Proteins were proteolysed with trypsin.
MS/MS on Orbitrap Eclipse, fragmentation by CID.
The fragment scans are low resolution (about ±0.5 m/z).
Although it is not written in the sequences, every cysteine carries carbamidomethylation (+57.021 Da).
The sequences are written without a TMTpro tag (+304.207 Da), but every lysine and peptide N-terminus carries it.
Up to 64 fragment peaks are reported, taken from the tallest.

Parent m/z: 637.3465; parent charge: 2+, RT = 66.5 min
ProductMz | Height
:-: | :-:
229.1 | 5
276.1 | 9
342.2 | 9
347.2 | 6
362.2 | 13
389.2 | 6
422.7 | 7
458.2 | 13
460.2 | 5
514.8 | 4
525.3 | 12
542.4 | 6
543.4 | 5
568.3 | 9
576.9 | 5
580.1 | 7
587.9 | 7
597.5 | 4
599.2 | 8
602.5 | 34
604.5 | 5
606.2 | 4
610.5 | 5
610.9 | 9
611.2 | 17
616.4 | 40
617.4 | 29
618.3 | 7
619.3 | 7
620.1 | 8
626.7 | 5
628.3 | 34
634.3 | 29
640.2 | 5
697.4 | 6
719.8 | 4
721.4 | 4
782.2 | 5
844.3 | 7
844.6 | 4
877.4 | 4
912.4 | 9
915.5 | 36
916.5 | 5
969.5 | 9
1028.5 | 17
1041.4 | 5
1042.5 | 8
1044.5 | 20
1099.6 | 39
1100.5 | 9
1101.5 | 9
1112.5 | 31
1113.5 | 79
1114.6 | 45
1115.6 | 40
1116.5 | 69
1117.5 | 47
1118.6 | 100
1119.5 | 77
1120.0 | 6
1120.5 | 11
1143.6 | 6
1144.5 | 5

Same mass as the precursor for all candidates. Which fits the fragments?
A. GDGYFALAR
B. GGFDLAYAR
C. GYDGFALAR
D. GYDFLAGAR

GYDGFALAR (C). Looking at matched b and y ions, we get 8 for A, 4 for B, 11 for C and 7 for D.

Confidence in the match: 99%
Fragment ions: 229.1 [y2-NH3] | 342.2 [y3-NH3] | 362.2 [b1] | 525.3 [b2] | 628.3 [prec-H2O^2] | 634.3 [y6] | 640.2 [b3] | 697.4 [b4] | 844.3 [b5] | 912.4 [y8] | 915.5 [b6] | 916.5 [b6 isotope] | 1028.5 [b7] | 1099.6 [b8] | 1100.5 [b8 isotope]